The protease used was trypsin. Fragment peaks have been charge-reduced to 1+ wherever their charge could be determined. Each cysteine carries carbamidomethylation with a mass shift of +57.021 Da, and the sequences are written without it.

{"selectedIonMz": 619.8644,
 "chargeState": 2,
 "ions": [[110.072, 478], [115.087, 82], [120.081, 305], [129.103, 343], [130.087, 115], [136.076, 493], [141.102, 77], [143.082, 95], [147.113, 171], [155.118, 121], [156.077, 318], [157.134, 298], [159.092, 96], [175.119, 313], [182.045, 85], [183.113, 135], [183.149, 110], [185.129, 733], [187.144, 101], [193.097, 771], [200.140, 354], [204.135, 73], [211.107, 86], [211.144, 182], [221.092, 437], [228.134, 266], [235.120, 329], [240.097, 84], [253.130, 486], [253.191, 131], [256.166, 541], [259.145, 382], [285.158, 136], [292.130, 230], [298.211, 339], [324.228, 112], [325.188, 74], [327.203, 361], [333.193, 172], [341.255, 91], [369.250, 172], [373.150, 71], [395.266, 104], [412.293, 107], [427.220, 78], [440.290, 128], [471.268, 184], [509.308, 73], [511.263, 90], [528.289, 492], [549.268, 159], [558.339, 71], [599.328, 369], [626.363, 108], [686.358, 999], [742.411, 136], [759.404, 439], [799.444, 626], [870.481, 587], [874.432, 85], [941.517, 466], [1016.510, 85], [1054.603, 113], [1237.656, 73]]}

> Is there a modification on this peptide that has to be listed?
The answer is no.

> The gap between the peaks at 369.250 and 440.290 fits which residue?
Difference 71.040, in line with alanine (A) (residue mass 71.037).

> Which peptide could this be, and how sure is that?
LALAALSAGPGAAR
Match probability: 99%

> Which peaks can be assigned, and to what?
175.119: y1 | 471.268: y5 | 528.289: y6 | 599.328: y7 | 686.358: y8 | 799.444: y9 | 870.481: y10 | 941.517: y11 | 1054.603: y12 | 185.129: b2 | 298.211: b3 | 369.250: b4 | 440.290: b5 | 511.263: y6-NH3 | 157.134: a2 | 341.255: a4 | 412.293: a5 | 256.166: ALA internal | 327.203: ALAA internal

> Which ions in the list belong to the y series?
y1, y5, y6, y7, y8, y9, y10, y11 and y12.

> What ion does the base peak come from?
m/z 686.358 is y8: the last 8 residues (SAGPGAAR), charge 1+.

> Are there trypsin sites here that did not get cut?
No, none.